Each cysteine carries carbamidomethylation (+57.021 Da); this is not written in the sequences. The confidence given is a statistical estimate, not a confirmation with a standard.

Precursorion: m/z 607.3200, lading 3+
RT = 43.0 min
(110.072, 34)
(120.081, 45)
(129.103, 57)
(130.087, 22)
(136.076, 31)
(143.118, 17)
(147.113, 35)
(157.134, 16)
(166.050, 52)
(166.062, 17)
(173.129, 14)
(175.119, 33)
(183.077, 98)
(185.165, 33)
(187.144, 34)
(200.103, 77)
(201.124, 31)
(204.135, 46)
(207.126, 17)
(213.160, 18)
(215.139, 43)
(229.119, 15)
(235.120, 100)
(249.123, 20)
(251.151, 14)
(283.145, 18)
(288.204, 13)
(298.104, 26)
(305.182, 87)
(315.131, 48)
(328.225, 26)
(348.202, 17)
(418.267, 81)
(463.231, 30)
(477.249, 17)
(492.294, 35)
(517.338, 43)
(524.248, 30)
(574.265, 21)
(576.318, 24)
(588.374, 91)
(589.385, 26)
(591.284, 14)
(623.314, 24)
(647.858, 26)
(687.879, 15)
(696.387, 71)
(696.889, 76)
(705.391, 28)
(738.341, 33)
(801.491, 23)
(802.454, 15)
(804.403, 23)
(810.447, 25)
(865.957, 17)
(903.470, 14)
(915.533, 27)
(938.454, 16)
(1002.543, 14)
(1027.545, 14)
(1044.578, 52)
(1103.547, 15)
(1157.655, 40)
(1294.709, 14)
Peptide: AQDLPHIENGGVAVLTGK isolated at M+1 0.90
Calculated mass: 1817.9636 Da | Cleavages seen: 14 of 17 | Protein: Apoptosis-inducing factor 1, mitochondrial (AIFM1, O95831) | Location: 214-231 | Species: Homo sapiens | Order not fixed by the main ion series: A1-Q2, G10-V12
Ions assigned:
imm(H): 110.072
y1-H2O: 129.103
y1-NH3: 130.087
y1: 147.113
b2-NH3: 183.077
internal VL-CO: 185.165
internal LT-CO: 187.144
b2: 200.103
y4-NH3^2: 201.124
y2: 204.135
internal PH-CO: 207.126
internal VL: 213.160
internal LT: 215.139
internal DL: 229.119
internal PH: 235.120
internal HI: 251.151
b3-NH3: 298.104
y3: 305.182
b3: 315.131
internal LPH: 348.202
y4: 418.267
internal DLPH: 463.231
internal PHIE: 477.249
y5: 517.338
y6: 588.374
y13^2: 647.858
y14-NH3^2: 687.879
y14^2: 696.387
y14^2 isotope: 696.889
y9: 801.491
y16^2: 810.447
y17-NH3^2: 865.957
y10: 915.533
y11-NH3: 1027.545
y11: 1044.578
y12: 1157.655
y13: 1294.709

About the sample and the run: Species of origin: Homo sapiens. Frag. method: HCD.